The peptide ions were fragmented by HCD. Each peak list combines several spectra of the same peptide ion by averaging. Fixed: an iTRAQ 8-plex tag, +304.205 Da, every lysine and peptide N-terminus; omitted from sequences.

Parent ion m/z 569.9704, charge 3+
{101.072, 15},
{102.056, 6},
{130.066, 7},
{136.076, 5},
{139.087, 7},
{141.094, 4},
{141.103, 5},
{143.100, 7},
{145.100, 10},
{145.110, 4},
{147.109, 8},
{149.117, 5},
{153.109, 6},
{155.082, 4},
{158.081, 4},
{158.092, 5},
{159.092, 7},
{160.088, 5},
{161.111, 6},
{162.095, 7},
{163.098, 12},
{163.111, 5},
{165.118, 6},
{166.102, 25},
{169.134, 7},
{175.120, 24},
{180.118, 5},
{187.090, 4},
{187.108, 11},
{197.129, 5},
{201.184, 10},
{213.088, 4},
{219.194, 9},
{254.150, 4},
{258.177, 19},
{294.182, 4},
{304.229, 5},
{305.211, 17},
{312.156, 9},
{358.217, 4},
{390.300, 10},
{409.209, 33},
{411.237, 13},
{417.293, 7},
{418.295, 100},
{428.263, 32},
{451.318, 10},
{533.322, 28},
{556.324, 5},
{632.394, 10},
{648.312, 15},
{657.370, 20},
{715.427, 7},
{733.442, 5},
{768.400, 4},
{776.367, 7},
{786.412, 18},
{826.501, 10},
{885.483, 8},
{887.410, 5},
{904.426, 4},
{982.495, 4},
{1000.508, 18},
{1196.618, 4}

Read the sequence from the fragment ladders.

The neutral mass calculated from the precursor m/z 569.9704 and charge 3+ is 1706.889 Da.

Start at 19.018 (water plus a proton) and follow the y series from the C-terminus:
y1 175.120: +156.102 = R
y ion 648.312: +473.192 = a gap, not read here
y ion 776.367: +128.055 = Q
y ion 904.426: +128.059 = Q
Final y -> MH+: 803.47 = a gap, not read here

b-ion ladder, read starting at the N-terminus, from a single proton (1.007):
b1 418.295: +417.288 = L/I with the terminal +304.21
b2 533.322: +115.027 = D
b3 632.394: +99.072 = V
b4 733.442: +101.048 = T

b 733.442 plus y 904.426 differs from the neutral mass plus two protons by 71.04 = A

That gives LDVTAQQ<473.192>R; these steps do not settle the rest. Mass does not tell L from I, so L stands for either.

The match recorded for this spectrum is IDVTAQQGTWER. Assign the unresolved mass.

473.192 Da is GTWE, whose residues add up to 473.191.
Peptide mass: 1706.889 Da (calculated).

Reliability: 0.99
Peak annotations: [(175.120, "y1"), (648.312, "y5"), (776.367, "y6"), (904.426, "y7"), (418.295, "b1"), (533.322, "b2"), (632.394, "b3"), (733.442, "b4"), (158.092, "y1-NH3"), (887.410, "y7-NH3"), (715.427, "b4-H2O"), (390.300, "a1"), (101.072, "immonium Q"), (102.056, "immonium E"), (159.092, "immonium W"), (305.211, "tag ion")]